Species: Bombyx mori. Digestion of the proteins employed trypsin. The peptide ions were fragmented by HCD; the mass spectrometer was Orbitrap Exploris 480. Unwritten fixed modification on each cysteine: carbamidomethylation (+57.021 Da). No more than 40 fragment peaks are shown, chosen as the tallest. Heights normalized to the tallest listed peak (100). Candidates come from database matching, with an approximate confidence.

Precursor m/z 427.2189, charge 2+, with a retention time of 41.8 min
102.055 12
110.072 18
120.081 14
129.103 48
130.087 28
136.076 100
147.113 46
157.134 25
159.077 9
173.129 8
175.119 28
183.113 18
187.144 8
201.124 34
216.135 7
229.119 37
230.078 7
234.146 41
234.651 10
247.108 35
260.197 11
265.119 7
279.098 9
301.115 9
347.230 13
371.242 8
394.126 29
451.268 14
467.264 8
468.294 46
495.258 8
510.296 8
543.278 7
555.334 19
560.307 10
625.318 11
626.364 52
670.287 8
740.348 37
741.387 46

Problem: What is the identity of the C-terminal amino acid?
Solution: That is lysine (K).

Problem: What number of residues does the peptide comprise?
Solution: 7 residues.

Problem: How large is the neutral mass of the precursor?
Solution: Computed: 852.423 Da. Method: (m/z − 1.00728) × 2.

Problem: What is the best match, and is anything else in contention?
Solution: IDDYISK
Estimated probability: 0.99

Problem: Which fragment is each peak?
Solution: 129.10 = y1-H2O, 130.09 = y1-NH3, 136.08 = immonium Y, 147.11 = y1, 201.12 = a2, 216.14 = y2-H2O, 229.12 = b2, 234.15 = y2, 279.10 = int DY, 347.23 = y3, 394.13 = int DDY, 510.30 = y4, 625.32 = y5, 740.35 = y6

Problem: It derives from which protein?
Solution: Peptidase S1 domain-containing protein (A0A8R2GAC0), residues 287 to 293 (shared; other genes: 1).

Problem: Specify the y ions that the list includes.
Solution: y1, y2, y3, y4, y5 and y6.

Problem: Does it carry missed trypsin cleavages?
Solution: No.